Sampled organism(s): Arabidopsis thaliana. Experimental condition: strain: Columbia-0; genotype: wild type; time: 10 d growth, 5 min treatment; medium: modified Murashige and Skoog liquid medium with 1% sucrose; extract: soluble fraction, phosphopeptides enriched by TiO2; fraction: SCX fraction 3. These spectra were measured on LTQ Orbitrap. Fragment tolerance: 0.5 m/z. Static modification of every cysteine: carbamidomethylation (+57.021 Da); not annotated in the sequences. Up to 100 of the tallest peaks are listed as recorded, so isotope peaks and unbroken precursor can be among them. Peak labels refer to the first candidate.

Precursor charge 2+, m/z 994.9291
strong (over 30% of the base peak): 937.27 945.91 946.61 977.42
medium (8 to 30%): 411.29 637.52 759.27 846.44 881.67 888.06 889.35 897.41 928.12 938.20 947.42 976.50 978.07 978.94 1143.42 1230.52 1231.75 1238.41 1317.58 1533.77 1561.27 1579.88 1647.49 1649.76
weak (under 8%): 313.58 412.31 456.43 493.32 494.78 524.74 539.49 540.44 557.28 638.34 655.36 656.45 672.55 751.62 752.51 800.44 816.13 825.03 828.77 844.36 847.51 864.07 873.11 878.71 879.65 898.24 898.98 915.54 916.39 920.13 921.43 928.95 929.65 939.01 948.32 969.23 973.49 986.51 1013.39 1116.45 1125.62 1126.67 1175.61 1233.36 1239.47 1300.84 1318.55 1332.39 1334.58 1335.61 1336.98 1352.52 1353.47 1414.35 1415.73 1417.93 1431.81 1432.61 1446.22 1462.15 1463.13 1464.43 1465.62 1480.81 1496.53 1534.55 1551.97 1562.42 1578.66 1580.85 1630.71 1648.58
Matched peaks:
| m/z | ion |
|---|---|
| 411.29 | y3 |
| 412.31 | y3 iso1 |
| 456.43 | b4 |
| 557.28 | b5 |
| 637.52 | y5 |
| 638.34 | y5 iso1 |
| 655.36 | b6-NH3 |
| 759.27 | b7 |
| 846.44 | b8 |
| 847.51 | b8 iso1 |
| 878.71 | y8-H3PO4 |
| 881.67 | y15++ |
| 889.35 | y16-H3PO4++ |
| 915.54 | b9-H3PO4 |
| 916.39 | b9-H3PO4 iso1 |
| 945.91 | precursor-H3PO4++ |
| 976.50 | y8 |
| 1013.39 | b9 |
| 1125.62 | y9-H2O |
| 1126.67 | y9-H2O iso1 |
| 1143.42 | y9 |
| 1230.52 | y10 |
| 1238.41 | b11 |
| 1239.47 | b11 iso1 |
| 1317.58 | y11 |
| 1318.55 | y11 iso1 |
| 1335.61 | b12-NH3 |
| 1352.52 | b12 |
| 1353.47 | b12 iso1 |
| 1432.61 | y12 |
| 1480.81 | b14-H3PO4 |
| 1533.77 | y13 |
| 1578.66 | b14 |
| 1630.71 | y14-H2O |
Proposed sequence: LNIDTDSSS[Phospho]PQNIIS[Phospho]PK (confident)
Modified residues: phosphorylation on S9 and phosphorylation on S15
Molecular formula: C77H131N21O36P2
Matched intensity: 35%
Stretches of unproven order: L1-N2, I3-D4, P10-Q11, S15-K17